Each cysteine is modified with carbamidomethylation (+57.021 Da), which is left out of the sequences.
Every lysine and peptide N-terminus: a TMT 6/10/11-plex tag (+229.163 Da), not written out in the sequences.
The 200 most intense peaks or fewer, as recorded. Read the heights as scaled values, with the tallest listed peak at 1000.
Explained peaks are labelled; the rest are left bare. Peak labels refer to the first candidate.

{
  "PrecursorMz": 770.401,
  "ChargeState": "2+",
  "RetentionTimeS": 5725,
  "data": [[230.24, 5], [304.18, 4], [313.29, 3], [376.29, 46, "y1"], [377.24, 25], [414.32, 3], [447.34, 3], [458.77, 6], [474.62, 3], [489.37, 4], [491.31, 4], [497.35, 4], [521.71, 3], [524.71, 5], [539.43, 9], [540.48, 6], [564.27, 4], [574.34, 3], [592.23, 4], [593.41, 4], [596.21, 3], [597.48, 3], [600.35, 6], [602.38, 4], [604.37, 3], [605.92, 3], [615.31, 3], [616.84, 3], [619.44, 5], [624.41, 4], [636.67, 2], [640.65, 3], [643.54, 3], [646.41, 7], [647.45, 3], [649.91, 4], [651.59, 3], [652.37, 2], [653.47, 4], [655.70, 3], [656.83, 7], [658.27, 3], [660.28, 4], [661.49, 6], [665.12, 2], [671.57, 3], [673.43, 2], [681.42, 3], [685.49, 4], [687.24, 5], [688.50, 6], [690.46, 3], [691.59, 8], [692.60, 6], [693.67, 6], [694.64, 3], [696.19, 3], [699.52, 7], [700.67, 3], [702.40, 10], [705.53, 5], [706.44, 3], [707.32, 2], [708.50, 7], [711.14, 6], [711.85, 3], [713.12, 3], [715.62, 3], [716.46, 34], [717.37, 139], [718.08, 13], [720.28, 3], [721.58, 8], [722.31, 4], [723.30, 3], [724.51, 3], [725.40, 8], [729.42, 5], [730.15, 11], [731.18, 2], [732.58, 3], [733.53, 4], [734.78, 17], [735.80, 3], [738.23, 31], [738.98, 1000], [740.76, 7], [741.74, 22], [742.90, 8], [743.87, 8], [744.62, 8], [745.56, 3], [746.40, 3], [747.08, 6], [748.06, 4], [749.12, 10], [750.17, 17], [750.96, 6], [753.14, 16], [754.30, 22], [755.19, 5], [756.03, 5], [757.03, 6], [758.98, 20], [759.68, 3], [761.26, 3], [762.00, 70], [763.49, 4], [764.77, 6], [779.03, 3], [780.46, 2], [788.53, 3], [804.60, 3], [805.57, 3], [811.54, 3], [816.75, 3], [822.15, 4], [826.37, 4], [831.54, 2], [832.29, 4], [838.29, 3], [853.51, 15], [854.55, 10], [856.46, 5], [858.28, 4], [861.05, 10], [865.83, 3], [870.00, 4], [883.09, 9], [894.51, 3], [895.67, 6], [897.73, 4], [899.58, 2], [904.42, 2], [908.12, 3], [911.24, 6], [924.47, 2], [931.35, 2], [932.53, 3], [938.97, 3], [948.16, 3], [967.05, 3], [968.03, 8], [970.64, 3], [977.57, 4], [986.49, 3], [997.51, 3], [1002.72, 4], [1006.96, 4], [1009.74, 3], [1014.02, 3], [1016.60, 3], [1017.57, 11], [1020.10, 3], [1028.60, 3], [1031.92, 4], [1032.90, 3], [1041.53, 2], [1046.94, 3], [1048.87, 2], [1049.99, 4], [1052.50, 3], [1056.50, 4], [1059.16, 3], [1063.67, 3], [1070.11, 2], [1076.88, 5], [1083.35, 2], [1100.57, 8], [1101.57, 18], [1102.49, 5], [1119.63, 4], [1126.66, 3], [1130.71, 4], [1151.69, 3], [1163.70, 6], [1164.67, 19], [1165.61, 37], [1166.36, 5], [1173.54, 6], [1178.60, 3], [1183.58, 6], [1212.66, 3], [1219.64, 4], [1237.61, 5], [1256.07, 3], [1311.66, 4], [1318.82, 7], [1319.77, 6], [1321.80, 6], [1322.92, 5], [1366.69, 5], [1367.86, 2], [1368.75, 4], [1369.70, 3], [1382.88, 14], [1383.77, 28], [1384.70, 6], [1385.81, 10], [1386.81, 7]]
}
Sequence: M[Oxidation]FYSFQDK
Certainty: good
Observed mass: 1538.787 Da

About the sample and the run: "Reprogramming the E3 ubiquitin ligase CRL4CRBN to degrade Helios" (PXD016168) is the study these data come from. Biological source: Homo sapiens. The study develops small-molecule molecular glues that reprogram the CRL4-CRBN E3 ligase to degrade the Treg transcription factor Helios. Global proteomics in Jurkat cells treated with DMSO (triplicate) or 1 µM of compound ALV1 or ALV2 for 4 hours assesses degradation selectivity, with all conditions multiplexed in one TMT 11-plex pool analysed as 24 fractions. The sample: run type: fraction series; strain: Jurkat; material: cells; health: T-cell acute lymphoblastic leukemia cell line; time: 4 hours; tmt channels: vehicle (DMSO) x3, ALV1 1 µM, ALV2 1 µM; fraction: 12. Proteins were subjected to digestion with trypsin. The fragmentation method was CID, and the measurements were made on Orbitrap Fusion Lumos. The fragment scans are low resolution (about ±0.5 m/z).